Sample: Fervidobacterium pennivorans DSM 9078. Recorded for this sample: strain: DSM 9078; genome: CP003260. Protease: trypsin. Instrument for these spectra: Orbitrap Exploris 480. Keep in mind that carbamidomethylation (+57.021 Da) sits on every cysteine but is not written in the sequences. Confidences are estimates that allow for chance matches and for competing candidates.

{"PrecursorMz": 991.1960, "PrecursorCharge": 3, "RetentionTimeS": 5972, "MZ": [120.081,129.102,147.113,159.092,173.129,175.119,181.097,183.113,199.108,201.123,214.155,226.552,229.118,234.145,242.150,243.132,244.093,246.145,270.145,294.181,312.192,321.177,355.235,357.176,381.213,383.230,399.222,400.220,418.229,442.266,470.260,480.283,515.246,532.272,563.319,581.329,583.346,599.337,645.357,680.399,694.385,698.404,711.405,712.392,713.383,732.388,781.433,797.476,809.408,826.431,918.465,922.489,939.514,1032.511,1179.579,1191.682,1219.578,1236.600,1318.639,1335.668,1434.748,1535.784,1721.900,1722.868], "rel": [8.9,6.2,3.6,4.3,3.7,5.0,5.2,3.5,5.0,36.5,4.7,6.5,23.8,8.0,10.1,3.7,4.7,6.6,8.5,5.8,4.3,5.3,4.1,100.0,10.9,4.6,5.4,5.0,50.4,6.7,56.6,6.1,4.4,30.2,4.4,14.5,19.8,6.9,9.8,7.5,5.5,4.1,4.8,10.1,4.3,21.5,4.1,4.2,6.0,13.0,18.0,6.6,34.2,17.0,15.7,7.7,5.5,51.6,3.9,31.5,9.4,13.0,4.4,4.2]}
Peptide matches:
1. DIQIIENIPTLSVTVVGFNWSINPSSK	0.99
Mods: none
Intensity explained: 85%
Cleavages seen: 22 of 26
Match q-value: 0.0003
Protein match: ABC-type dipeptide transport system, periplasmic component (Ferpe_0761, H9UBI5)
Position in protein: 325-351
Neutral mass: 2970.566 Da
Assigned peaks:
ion	m/z
b_3	357.176
b_4	470.260
y_11	1236.600
y_4	418.229
a_2	201.123
b_8	939.514
y_12	1335.668
y_5	532.272
b_2	229.118
y_7	732.388
b_5	583.346
y_8	918.465
y_9	1032.511
y_10	1179.579
b_7	826.431
y_14	1535.784
internal-IQ	242.150
b_6	712.392
y_6	645.357
y_13	1434.748
immonium F	120.081
y_2	234.145
internal-PTLSVT	599.337
a_4	442.266
b_8-NH3	922.489
y_1-H2O	129.102
b_7-NH3	809.408
internal-IPT-H2O	294.181
y_11-NH3	1219.578
internal-PTLS	399.222
y_3	321.177
internal-PT-H2O	181.097
internal-PT	199.108
y_4-H2O	400.220
internal-IQ-CO	214.155
internal-EN	244.093
y_16	1721.900
y_5-NH3	515.246
immonium W	159.092
internal-IPT	312.192
internal-IQI	355.235
y_12-NH3	1318.639
internal-IE	243.132
y_1	147.113